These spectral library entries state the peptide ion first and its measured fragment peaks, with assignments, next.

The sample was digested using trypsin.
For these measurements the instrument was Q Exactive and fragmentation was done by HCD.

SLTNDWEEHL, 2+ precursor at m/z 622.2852
86.095;3
86.097;89 [Imm-L/I]
87.056;9 [Imm-N]
88.040;5 [Imm-D]
89.061;5
97.481;10
101.072;7
102.056;11 [Imm-E]
103.040;7
104.054;4
110.072;18 [Imm-H]
115.087;3
116.071;3
120.082;29
129.103;20
130.087;3
132.103;8 [y1]
133.086;7
136.076;26
145.098;3
147.077;3
147.113;9
155.082;5
156.077;4
157.134;4
159.092;9 [Imm-W]
166.087;3
169.098;3
169.134;3
171.114;4
173.129;100 [a2]
175.120;6
178.054;8
182.082;5
183.114;3 [b2-H2O]
185.129;6
185.165;9
187.072;5
187.109;3
187.145;6 [int. LT-CO]
197.129;4 [int. LT-H2O]
199.072;4
199.181;6
201.124;48 [b2]
210.026;8
213.088;4
213.161;6
215.104;3
215.140;19 [int. LT]
216.099;11 [int. TN]
217.083;5
219.150;4
227.176;8
229.119;5
229.156;5
230.078;5 [int. ND]
231.099;3
254.151;3
258.109;4
261.125;3
261.159;4
263.140;12
269.162;27 [y2]
284.162;5 [b3-H2O]
286.141;3
302.135;5
302.173;8 [b3]
331.127;7 [int. TND]
374.122;3
380.195;4 [y3-H2O]
398.205;12 [y3]
445.708;11
509.239;4 [y4-H2O]
513.224;4
522.227;4 [y8^2]
527.249;11 [y4]
540.789;6
569.763;3 [y9-H2O^2]
587.223;4
594.264;4
594.336;4
604.250;15
604.767;4
613.281;12 [prec-H2O^2]
651.349;4
713.328;18 [y5]
742.875;5
808.925;6
815.414;5
828.356;19 [y6]
882.964;4
890.410;7
912.348;5
925.372;4 [y7-NH3]
942.399;21 [y7]
983.520;4
1011.535;8
1025.438;5 [y8-H2O]
1026.428;4 [y8-NH3]
1043.447;37 [y8]
Estimated confidence: almost certain